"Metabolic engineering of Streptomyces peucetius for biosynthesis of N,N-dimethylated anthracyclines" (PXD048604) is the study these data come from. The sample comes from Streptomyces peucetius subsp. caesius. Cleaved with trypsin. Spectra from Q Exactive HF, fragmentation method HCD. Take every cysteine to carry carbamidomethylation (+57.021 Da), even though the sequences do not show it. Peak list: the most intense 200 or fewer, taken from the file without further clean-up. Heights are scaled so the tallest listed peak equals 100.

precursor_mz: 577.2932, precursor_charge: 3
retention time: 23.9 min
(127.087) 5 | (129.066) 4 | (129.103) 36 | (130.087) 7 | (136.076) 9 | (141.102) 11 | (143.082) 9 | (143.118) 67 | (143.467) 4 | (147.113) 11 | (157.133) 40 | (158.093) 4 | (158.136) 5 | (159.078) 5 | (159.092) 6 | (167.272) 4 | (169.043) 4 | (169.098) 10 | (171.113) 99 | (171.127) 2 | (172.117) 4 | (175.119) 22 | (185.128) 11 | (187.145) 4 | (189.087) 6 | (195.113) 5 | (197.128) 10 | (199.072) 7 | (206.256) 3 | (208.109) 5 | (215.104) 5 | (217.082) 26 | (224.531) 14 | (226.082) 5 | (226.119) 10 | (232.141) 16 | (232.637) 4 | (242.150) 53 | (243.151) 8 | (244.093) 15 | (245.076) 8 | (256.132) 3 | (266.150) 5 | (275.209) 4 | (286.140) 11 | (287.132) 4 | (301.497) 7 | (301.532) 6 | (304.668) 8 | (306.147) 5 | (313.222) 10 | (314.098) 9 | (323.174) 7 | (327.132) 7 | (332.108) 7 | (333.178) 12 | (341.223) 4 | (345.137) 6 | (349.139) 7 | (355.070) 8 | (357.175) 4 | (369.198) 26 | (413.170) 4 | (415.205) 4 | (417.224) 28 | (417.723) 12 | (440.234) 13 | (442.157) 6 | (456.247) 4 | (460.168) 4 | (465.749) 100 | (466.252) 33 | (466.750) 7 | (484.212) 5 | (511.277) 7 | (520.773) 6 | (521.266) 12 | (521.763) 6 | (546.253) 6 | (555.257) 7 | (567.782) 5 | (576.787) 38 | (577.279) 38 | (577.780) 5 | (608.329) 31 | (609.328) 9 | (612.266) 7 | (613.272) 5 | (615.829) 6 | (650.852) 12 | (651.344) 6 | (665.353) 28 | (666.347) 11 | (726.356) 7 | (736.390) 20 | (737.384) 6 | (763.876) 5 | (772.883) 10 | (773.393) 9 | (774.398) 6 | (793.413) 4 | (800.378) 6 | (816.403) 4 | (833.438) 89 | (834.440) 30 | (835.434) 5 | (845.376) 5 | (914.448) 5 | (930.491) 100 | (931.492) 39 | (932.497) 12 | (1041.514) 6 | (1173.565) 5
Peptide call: VAAVDTDQPPAGPAAHGR - 99%
PTMs: none | Theoretical neutral mass: 1728.8543 Da | Intensity explained: 69% | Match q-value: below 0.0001 | Precursor neutral mass: 1728.858 Da | Stretches of unproven order: V1-A2, D7-Q8
Identified fragments:
ion	m/z
y(1)	175.119
y(2)	232.141
y(3)	369.198
y(4)	440.234
y(5)	511.277
y(6)	608.329
y(6)^2	304.668
y(7)	665.353
y(7)^2	333.178
y(8)	736.390
y(9)	833.438
y(9)^2	417.224
y(10)	930.491
y(10)^2	465.749
y(12)	1173.565
b(2)	171.113
b(3)	242.150
b(4)	341.223
b(5)	456.247
b(8)	800.378
y(1)-NH3	158.093
y(9)-NH3	816.403
y(11)-NH3	1041.514
y(11)-NH3^2	521.266
a(2)	143.118
a(4)	313.222
AG internal	129.066
PA-CO internal	141.102
AA internal	143.082
PA internal	169.098
DT-CO internal	189.087
PP internal	195.113
DT-H2O internal	199.072
VD internal	215.104
DT internal	217.082
QP internal	226.119
DQ internal	244.093
PPA internal	266.150
AVD internal	286.140
DTD-H2O internal	314.098
QPP internal	323.174
DTD internal	332.108
AAVD internal	357.175
DTDQ internal	460.168
b(2)+i	172.117
b(3)+i	243.151
y(9)^2+i	417.723
y(10)^2+i	466.252
y(10)^2+2i	466.750
y(11)-NH3^2+i	521.763
y(6)+i	609.328
y(9)+i	834.440
y(10)+i	931.492
y(10)+2i	932.497